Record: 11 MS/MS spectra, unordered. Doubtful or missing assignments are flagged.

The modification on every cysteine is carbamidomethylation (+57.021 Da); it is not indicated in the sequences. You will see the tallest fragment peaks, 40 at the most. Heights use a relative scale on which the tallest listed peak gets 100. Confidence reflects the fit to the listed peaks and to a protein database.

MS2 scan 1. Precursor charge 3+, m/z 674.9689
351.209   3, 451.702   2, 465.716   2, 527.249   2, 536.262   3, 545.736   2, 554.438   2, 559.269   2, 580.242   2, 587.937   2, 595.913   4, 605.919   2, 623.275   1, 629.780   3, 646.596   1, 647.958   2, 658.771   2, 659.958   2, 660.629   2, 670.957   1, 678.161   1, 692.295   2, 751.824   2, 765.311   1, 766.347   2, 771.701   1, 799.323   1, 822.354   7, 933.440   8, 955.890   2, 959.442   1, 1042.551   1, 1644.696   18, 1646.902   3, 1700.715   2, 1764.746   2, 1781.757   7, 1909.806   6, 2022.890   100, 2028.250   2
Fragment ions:
527.249: b10-NH3++
545.736: y9++
629.780: b12++
658.771: y11-NH3++
692.295: internal-PDVQDH
751.824: b14-NH3++
765.311: y13-H2O++
822.354: y7+
933.440: b9+
1644.696: y14+
1700.715: b16-NH3+
1764.746: y15-NH3+
1781.757: y15+
1909.806: y17+
2022.890: p+
Likeliest peptide: LGAHPDVQDHMGCTPTMR
Estimated confidence: 90%
Error: -1.0 ppm | Order not fixed by the main ion series: G2-A3, P5-D9, H10-M11, C13-R18

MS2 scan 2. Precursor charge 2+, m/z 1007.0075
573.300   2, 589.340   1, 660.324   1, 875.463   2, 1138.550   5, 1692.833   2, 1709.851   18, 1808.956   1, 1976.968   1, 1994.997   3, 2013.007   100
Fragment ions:
589.340: y5+
875.463: b9+
1138.550: y10+
1692.833: y16-NH3+
1709.851: y16+
2013.007: p+
Likeliest peptide: GFVPSATSKPEGHESLVDR
Estimated confidence: 60%

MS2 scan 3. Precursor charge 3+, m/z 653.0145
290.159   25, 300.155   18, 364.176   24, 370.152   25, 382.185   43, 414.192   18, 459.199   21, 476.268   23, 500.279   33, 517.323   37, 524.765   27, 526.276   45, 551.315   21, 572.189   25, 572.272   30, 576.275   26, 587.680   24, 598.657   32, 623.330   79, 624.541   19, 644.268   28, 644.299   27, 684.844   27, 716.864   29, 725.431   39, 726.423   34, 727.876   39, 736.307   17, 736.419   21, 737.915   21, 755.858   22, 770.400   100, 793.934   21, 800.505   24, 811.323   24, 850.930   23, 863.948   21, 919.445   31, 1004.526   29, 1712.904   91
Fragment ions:
300.155: internal-LAD
364.176: b3-H2O+
382.185: b3+
459.199: internal-YAHS
526.276: b10-H2O++
623.330: b6+
725.431: y7+
770.400: b7+
1712.904: y16+
Likeliest peptide: FPHGIAFLADYAHSLGLK
Estimated confidence: 90%
Error: -2.1 ppm | Order not fixed by the main ion series: F1-P2, G4-A6, L8-Y11, A12-K18

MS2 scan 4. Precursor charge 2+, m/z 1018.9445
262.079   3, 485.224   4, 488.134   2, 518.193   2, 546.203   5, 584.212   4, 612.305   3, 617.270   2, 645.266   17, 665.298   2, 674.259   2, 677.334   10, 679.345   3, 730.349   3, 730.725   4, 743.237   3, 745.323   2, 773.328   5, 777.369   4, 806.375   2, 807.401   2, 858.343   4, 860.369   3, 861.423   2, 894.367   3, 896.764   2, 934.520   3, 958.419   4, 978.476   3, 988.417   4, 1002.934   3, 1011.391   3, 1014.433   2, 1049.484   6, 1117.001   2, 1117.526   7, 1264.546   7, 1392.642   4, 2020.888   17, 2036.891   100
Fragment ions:
546.203: b4+
617.270: a5+
645.266: b5+
677.334: y6+
773.328: b6+
806.375: y7+
860.369: b7+
988.417: b8+
1049.484: y9+
1264.546: y11+
1392.642: y12+
2036.891: p+
Likeliest peptide: CEQQVQSQDQENTSDLK
Estimated confidence: 90%
Error: -0.4 ppm | Order not fixed by the main ion series: C1-Q4, D9-Q10, N12-K17

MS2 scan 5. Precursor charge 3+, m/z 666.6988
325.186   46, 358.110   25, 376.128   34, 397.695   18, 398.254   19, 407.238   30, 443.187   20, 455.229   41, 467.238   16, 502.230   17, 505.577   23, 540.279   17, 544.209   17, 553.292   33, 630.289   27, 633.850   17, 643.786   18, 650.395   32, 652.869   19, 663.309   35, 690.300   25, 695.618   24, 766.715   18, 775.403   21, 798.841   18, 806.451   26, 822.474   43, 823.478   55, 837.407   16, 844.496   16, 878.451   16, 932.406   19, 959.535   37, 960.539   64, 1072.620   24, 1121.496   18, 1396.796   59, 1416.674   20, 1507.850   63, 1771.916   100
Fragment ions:
325.186: y6-NH3++
376.128: internal-CSQ
407.238: internal-LHGV
553.292: y5+
806.451: y15++
822.474: y8+
959.535: y9+
1072.620: y10+
1396.796: y13+
1507.850: y14-NH3+
1771.916: y16+
Likeliest peptide: IICSQPNILHGVIVSGYK
Estimated confidence: 90%
Error: -1.1 ppm | Order not fixed by the main ion series: S4-Q5, P6-I8, G11-I13, V14-K18

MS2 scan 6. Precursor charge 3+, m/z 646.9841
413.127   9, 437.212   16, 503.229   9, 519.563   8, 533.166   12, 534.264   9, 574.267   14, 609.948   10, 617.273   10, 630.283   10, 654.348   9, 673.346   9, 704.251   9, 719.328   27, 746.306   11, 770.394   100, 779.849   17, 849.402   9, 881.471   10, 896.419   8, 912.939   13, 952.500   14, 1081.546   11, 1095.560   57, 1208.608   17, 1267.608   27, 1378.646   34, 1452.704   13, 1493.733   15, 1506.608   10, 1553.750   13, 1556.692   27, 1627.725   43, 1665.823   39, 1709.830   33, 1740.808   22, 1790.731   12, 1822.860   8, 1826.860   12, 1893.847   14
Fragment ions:
437.212: y3+
574.267: y4+
673.346: y5+
770.394: y6+
1095.560: y9+
1267.608: y11+
1378.646: y12-H2O+
1556.692: y13+
1627.725: y14+
1740.808: y15+
1822.860: y16-NH3+
Likeliest peptide: VVIACEGDPEVPVHFDR
Estimated confidence: 99%
Error: -0.0 ppm | Order not fixed by the main ion series: C5-E6, G7-D8, P9-V11, F15-R17

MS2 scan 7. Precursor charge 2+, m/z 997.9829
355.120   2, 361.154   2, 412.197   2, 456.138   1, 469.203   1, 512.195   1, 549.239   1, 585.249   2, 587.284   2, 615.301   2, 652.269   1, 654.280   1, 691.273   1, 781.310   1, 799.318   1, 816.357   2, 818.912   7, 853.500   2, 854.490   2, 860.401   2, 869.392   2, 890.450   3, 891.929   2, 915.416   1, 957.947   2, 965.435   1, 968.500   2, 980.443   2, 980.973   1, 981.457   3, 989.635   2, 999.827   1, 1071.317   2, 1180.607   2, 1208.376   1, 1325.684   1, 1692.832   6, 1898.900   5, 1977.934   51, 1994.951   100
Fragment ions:
654.280: b8-H2O+
799.318: b10-NH3+
816.357: b10+
853.500: y7+
890.450: y19++
968.500: y8+
1692.832: y18+
Likeliest peptide: QSSGPGASSGPGGDHSELIVR
Estimated confidence: 90%
Error: +3.0 ppm | Order not fixed by the main ion series: Q1-S2, G4-G10, P11-G13, H15-R21

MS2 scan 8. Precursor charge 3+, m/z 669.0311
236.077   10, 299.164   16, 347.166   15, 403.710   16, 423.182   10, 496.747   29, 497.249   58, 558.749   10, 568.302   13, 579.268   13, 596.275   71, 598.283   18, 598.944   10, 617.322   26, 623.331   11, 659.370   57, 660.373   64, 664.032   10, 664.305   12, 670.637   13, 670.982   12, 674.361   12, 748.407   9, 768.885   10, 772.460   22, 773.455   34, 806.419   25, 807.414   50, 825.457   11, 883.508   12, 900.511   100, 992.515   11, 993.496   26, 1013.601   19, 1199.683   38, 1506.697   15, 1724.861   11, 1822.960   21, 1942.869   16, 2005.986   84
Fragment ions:
347.166: b6++
403.710: b7++
496.747: b8++
596.275: b5+
617.322: b10++
659.370: y6+
772.460: y7+
806.419: b7+
807.414: b14-NH3++
900.511: y8+
1013.601: y9+
1199.683: y10+
Likeliest peptide: THQTQPLWLQLGQVLDK
Estimated confidence: 90%
Error: -3.9 ppm | Order not fixed by the main ion series: T1-Q5, G12-K17

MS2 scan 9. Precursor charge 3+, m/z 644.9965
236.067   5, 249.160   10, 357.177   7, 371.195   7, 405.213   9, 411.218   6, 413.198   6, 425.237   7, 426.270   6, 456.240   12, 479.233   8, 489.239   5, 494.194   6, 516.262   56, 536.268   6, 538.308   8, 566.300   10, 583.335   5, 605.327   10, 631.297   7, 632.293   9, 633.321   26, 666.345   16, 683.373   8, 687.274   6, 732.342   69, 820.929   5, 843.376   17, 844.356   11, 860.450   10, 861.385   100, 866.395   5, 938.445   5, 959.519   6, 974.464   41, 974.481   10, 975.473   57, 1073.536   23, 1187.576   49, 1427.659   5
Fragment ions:
249.160: a2+
357.177: internal-QEV
371.195: internal-LQE
405.213: b3+
426.270: internal-VINV
516.262: y4+
605.327: a5+
631.297: y5+
633.321: b5+
732.342: y6+
843.376: y7-H2O+
844.356: y7-NH3+
860.450: b7+
861.385: y7+
959.519: b8+
974.464: y8+
1073.536: y9+
1187.576: y10+
Likeliest peptide: YLQEVINVLETDGHFR
Estimated confidence: 99%
Error: -3.3 ppm | Order not fixed by the main ion series: Y1-Q3, E4-V5, G13-R16

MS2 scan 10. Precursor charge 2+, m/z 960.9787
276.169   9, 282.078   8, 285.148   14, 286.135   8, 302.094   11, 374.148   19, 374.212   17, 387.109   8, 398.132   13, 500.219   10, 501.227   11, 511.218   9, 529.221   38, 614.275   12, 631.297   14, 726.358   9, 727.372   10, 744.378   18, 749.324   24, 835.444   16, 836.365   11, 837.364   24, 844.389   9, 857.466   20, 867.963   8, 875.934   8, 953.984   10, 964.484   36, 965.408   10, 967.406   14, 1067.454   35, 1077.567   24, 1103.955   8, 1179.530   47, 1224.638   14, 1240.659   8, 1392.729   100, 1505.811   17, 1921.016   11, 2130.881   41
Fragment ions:
302.094: b3+
374.212: y4+
398.132: b5-H2O+
501.227: a6+
511.218: b6-H2O+
529.221: b6+
835.444: y8+
844.389: b9+
964.484: y9+
1077.567: y10+
1224.638: y11+
1392.729: y13+
1505.811: y14+
Likeliest peptide: DGEGGLPAFLENSFIGAAR
Estimated confidence: 90%
Error: +2.7 ppm | Order not fixed by the main ion series: D1-E3, P7-A8, N12-I15, G16-R19

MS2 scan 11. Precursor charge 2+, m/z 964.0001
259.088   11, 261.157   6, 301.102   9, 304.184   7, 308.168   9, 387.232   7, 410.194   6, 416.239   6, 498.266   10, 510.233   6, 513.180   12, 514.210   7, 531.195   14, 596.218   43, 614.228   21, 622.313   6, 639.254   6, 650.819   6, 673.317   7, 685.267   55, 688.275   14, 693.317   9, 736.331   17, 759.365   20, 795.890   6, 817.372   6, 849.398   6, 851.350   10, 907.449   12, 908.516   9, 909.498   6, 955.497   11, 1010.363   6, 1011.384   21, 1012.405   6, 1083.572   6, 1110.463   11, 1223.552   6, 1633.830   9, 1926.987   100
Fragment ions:
308.168: b3+
510.233: b9++
759.365: b14-NH3++
907.449: y16++
908.516: y8+
955.497: p-NH3++
1633.830: b15+
Likeliest peptide: LGHVDQMTHPFGLTVFK
Estimated confidence: 90%
Error: +1.8 ppm | Order not fixed by the main ion series: G2-H3, V4-H9, P10-V15, F16-K17

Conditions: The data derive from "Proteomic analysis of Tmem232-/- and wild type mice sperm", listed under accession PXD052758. The sample analysed here came from Mus musculus. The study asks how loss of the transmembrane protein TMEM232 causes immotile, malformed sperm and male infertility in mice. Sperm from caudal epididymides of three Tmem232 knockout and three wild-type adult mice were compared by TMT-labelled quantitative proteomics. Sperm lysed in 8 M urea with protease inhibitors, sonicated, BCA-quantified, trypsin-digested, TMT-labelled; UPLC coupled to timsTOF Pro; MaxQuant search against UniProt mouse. The peptides result from digestion with trypsin. Instrument used: timsTOF Pro. Note that fragments of known charge are reported as if singly charged.